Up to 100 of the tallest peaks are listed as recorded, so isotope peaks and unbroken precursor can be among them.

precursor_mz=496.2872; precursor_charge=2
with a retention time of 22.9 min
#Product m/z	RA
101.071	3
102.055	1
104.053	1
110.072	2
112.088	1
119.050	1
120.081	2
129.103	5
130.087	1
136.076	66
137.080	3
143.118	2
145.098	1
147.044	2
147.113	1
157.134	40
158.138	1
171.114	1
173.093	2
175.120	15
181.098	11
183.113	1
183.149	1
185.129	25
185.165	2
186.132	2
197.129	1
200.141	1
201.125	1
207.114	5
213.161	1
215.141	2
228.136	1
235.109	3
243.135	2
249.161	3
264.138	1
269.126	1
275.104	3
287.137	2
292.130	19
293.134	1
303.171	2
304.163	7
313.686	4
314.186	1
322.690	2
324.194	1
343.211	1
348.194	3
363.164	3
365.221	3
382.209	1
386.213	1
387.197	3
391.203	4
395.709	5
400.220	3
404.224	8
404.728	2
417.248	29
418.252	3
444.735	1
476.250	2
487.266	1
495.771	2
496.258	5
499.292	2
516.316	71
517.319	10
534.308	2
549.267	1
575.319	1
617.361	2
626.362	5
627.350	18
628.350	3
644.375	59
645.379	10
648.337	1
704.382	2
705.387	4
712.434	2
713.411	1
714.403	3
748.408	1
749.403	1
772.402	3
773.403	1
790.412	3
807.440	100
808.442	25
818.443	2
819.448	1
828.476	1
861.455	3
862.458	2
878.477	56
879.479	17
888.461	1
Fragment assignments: 175.120 [y1] | 304.163 [y2] | 417.248 [y3] | 516.316 [y4] | 644.375 [y5] | 322.690 [y5^2] | 807.440 [y6] | 404.224 [y6^2] | 878.477 [y7] | 185.129 [b2] | 348.194 [b3] | 476.250 [b4] | 575.319 [b5] | 287.137 [y2-17] | 400.220 [y3-17] | 499.292 [y4-17] | 626.362 [y5-18] | 627.350 [y5-17] | 313.686 [y5-18^2] | 790.412 [y6-17] | 395.709 [y6-17^2] | 861.455 [y7-17] | 157.134 [a2] | 185.165 [internal VL-28] | 200.141 [internal QV-28] | 207.114 [internal AY-28] | 213.161 [internal VL] | 215.141 [internal LE-28] | 228.136 [internal QV] | 235.109 [internal AY] | 243.135 [internal LE] | 264.138 [internal YQ-28] | 292.130 [internal YQ] | 101.071 [immonium Q] | 102.055 [immonium E] | 112.088 [immonium R-17] | 136.076 [immonium Y] | 137.080 [immonium Y iso1] | 158.138 [a2 iso1] | 186.132 [b2 iso1] | 293.134 [internal YQ iso1] | 314.186 [y5-18^2 iso1] | 404.728 [y6^2 iso1] | 418.252 [y3 iso1] | 517.319 [y4 iso1] | 628.350 [y5-17 iso1] | 645.379 [y5 iso1] | 808.442 [y6 iso1] | 862.458 [y7-17 iso1] | 879.479 [y7 iso1]
Plausible peptides:
1. LAYQVLER (very strong)
Modified residues: none
Chemical formula: C45H74N12O13
Share of listed intensity explained: 86%
Bonds covered: 7 of 7
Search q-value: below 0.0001
Protein: Bifunctional protein PyrR (pyrR, Q72CA0)
Protein positions: 19-26
Taxon: Nitratidesulfovibrio vulgaris
Order taken from the database: none

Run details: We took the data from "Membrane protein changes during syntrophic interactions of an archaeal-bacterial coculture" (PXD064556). Organisms in this study: Nitratidesulfovibrio vulgaris str. Hildenborough and Methanococcus maripaludis S2. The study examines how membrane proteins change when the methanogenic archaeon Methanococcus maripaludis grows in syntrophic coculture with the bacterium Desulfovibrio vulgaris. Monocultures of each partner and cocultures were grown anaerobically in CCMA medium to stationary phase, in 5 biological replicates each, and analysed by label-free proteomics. The sample: material: whole cells; medium: CCMA medium, anaerobic, 37 °C; time: stationary phase. Cleavage enzyme: trypsin. Acquired on Orbitrap Exploris 480 with HCD.